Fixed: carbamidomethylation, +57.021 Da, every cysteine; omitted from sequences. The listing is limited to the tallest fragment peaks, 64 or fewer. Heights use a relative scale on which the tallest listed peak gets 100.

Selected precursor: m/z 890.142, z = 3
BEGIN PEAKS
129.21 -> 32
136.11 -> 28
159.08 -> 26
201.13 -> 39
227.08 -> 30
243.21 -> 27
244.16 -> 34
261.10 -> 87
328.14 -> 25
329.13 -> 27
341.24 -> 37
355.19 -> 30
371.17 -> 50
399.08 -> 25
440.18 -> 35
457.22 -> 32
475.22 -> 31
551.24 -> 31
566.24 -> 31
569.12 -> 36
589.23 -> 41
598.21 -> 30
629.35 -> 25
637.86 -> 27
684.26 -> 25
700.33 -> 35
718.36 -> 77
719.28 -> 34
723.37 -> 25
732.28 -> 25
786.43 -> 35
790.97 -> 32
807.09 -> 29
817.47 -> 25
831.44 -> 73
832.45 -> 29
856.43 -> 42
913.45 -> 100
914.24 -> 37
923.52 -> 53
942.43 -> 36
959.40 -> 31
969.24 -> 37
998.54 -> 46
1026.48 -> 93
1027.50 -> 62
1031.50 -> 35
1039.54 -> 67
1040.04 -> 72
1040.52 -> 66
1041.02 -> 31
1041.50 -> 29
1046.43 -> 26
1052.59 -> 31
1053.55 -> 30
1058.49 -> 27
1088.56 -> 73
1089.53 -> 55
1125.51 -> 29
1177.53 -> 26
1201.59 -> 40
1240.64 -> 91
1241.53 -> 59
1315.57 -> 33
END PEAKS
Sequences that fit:
* KIINGNTDGLVDINLEQLENTINK (0.99)
Modifications: none | Intensity explained: 49% | Bonds covered: 16 of 23 | Protein: RNAse R (Tery_1511, Q115M8) | Position in protein: 378-401 | Taxon: Trichodesmium erythraeum | Neutral mass: 2667.404 Da
Identified fragments: 261.10 y2, 475.22 y4, 589.23 y5, 718.36 y6, 831.44 y7, 959.40 y8, 1088.56 y9, 1201.59 y10, 1315.57 y11, 355.19 b3, 371.17 b7^2+, 856.43 b8, 913.45 b9, 1026.48 b10, 1125.51 b11, 1240.64 b12, 790.97 b15^2+, 243.21 y2-18, 723.37 b7-18, 457.22 b9^2+ or y4-18, 719.28 y6 iso1, 832.45 y7 iso1, 1027.50 b10 iso1, 1089.53 y9 iso1, 1241.53 b12 iso1

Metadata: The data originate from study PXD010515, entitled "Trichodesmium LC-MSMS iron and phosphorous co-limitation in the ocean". The sample comes from Trichodesmium erythraeum IMS101. Sample details: strain: IMS101. Digestion enzyme: trypsin. The instrument was Orbitrap Fusion. Low-resolution MS/MS; allow 0.5 m/z on fragment masses.